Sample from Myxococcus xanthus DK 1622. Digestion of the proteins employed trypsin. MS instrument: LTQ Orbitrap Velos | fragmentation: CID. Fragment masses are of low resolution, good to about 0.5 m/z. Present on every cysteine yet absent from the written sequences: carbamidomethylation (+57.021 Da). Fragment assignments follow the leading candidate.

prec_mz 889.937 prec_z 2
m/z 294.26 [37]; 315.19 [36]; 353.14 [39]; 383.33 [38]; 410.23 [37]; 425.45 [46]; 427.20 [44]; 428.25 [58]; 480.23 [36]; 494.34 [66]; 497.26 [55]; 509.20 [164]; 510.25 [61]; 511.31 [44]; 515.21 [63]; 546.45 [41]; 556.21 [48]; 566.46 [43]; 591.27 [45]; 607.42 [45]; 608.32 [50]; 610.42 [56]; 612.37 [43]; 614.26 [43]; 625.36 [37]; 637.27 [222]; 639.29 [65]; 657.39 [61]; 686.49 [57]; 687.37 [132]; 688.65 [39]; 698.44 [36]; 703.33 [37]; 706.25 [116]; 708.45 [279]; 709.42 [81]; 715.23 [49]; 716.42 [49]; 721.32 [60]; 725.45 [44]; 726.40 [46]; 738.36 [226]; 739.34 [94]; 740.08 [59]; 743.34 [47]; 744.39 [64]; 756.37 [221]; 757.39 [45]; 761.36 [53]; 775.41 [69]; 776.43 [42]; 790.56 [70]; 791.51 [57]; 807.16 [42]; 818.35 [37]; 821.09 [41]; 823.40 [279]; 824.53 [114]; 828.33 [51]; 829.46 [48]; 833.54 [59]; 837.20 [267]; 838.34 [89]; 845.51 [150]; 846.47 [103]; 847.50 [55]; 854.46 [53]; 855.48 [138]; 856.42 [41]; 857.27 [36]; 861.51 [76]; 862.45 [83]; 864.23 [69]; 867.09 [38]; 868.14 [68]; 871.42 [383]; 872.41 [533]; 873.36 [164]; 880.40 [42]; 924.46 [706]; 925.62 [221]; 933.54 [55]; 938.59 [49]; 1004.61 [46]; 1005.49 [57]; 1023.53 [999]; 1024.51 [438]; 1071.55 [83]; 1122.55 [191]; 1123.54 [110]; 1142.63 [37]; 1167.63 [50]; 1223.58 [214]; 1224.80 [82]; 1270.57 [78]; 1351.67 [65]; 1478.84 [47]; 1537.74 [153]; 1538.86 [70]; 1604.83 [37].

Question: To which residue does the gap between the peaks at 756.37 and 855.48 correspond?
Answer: A gap of 99.11 fits valine (V), residue mass 99.07.

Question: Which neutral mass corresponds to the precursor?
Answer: Subtract 1.00728 from the m/z and multiply the result by 2: 1777.859 Da.

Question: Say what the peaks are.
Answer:
509.20	y4
637.27	y5
708.45	y6
823.40	y7
924.46	y8
1023.53	y9
1122.55	y10
1223.58	y11
612.37	y11++
1351.67	y12
1537.74	y14
428.25	b4
556.21	b5
657.39	b6
756.37	b7
855.48	b8
1071.55	b10
1142.63	b11
1270.57	b12
1604.83	b15
1005.49	y9-H2O
410.23	b4-H2O
639.29	b6-H2O
738.36	b7-H2O
938.59	b9-H2O
510.25	y4 13C
709.42	y6 13C
757.39	b7 13C
824.53	y7 13C
856.42	b8 13C
925.62	y8 13C
1024.51	y9 13C
1123.54	y10 13C
1538.86	y14 13C

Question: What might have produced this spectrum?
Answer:
#1 LQGEQTVVTDAQGNYR (0.99)

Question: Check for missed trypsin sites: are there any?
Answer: Zero.

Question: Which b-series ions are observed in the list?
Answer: b4, b5, b6, b7, b8, b10, b11, b12 and b15.

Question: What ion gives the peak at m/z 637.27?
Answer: You are looking at y5 at m/z 637.27, which corresponds to the last 5 residues (QGNYR), charge 1+.

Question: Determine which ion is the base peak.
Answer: The peak at m/z 1023.53 is y9: the last 9 residues (VTDAQGNYR), charge 1+.